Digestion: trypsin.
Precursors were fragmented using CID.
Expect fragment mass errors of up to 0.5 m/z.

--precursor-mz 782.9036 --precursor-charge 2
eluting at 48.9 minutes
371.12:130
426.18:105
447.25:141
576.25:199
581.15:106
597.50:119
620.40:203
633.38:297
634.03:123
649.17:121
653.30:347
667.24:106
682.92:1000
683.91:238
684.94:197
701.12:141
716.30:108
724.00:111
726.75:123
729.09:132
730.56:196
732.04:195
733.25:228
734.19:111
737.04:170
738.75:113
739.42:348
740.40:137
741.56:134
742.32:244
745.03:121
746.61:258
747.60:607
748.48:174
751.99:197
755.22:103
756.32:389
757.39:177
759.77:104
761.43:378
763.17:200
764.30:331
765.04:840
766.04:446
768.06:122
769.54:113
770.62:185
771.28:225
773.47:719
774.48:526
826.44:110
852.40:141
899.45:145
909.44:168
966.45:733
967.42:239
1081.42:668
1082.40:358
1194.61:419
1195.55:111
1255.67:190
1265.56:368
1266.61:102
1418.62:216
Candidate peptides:
* TVVALDGGLYEHYK 80%
* TVVAIDGGLYEHYK 15%
The sequence fits with Ile and with Leu.
Measured neutral mass: 1563.793 Da
Ions assigned, assuming the first: 447.25 is y3 +HYK, 576.25 is y4 +E, 739.42 is y5 +Y, 852.40 is y6 +L, 909.44 is y7 +G, 966.45 is y8 +G, 1081.42 is y9 +D, 1194.61 is y10 +L, 1265.56 is y11 +A, 633.38 is y11^2+, 682.92 is y12^2+ +V, 371.12 is b4, 826.44 is b9, 1255.67 is b12 +YEH, 1418.62 is b13 +Y, 773.47 is precursor-H2O^2+, 740.40 is y5 13C, 967.42 is y8 13C, 1082.40 is y9 13C, 1195.55 is y10 13C, 1266.61 is y11 13C